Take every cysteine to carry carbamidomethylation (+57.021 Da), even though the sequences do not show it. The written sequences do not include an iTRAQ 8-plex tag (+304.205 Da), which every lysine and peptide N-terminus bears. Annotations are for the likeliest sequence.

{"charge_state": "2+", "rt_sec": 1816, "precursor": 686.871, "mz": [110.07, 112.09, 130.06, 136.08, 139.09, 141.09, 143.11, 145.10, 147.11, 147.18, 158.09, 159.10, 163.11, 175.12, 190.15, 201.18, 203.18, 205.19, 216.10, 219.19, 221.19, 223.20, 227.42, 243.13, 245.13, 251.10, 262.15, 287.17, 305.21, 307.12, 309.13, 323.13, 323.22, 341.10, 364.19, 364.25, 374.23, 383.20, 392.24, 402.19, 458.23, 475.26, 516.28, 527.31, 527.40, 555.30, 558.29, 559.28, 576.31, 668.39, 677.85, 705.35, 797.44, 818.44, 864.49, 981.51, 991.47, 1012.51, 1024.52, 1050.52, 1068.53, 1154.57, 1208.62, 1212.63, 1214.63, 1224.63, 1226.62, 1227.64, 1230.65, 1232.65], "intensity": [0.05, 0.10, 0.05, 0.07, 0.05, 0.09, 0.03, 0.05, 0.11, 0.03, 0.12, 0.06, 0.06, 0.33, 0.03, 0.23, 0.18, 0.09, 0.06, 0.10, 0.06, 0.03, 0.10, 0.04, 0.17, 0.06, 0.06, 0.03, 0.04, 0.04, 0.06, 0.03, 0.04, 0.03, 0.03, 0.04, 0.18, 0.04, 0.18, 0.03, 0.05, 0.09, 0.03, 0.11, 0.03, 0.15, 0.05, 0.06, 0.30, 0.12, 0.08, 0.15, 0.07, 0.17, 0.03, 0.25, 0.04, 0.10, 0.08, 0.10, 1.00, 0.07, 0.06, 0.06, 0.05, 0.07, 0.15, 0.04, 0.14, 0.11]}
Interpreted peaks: {"175.12": "y1 +R", "262.15": "y2 +S", "475.26": "y5 +GGV", "576.31": "y6 +T", "705.35": "y7 +E", "818.44": "y8 +L", "981.51": "y9 +Y", "392.24": "b1 +S", "555.30": "b2 +Y", "668.39": "b3 +L", "797.44": "b4 +E", "1012.51": "b7 +TGG", "158.09": "y1-NH3", "245.13": "y2-NH3", "458.23": "y5-NH3", "558.29": "y6-H2O", "559.28": "y6-NH3", "364.25": "a1", "527.31": "a2", "216.10": "int(TGG)", "112.09": "R-NH3 immonium", "136.08": "Y immonium"}
Shortlist:
1) SYLETGGVSR - 0.99
Modified residues: only the fixed ones | Theoretical neutral mass: 1371.7301 Da | Bonds covered: 8 of 9 | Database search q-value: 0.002 | Measured neutral mass: 1371.727 Da

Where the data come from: Sample from Capra hircus. Sample conditions: strain: Anhui white goat; material: ovary; itraq mix: prepubertal and pubertal ovaries. Proteins were cut into peptides with trypsin. Acquired on Q Exactive HF.